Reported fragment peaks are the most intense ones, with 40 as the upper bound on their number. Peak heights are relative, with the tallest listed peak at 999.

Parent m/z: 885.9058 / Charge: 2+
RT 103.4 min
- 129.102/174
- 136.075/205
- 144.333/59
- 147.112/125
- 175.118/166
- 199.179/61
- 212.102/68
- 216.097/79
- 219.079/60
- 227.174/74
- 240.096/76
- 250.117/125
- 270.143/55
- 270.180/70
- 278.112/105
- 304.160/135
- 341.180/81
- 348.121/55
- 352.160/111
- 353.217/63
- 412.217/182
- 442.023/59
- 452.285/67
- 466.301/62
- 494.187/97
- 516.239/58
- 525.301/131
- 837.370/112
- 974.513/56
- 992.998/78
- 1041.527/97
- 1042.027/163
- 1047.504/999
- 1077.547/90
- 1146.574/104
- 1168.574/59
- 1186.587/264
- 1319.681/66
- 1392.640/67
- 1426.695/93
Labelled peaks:
* 175.12 = y1
* 304.16 = y2
* 516.24 = y4
* 837.37 = y7
* 1047.50 = y9
* 1146.57 = y10
* 1392.64 = y12
* 278.11 = b2
* 494.19 = b4
* 250.12 = a2
* 348.12 = TDM internal
* 136.08 = imm(Y)
Ranking:
#1 NYTDMVPLGTYPDER	0.99
Modified residues: none
Formula: C77H115N19O27S
Calculated monoisotopic mass: 1769.7931 Da
Precursor mass error: +2.3 ppm
Explained intensity: 46%
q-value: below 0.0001

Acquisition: Sample: Sparus aurata. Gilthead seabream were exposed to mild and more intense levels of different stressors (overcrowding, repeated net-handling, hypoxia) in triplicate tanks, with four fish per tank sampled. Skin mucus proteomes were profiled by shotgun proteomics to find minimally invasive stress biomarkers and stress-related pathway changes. The sample: material: skin mucus; treatment: hypoxia. Proteolysis: trypsin. The data come from Q Exactive.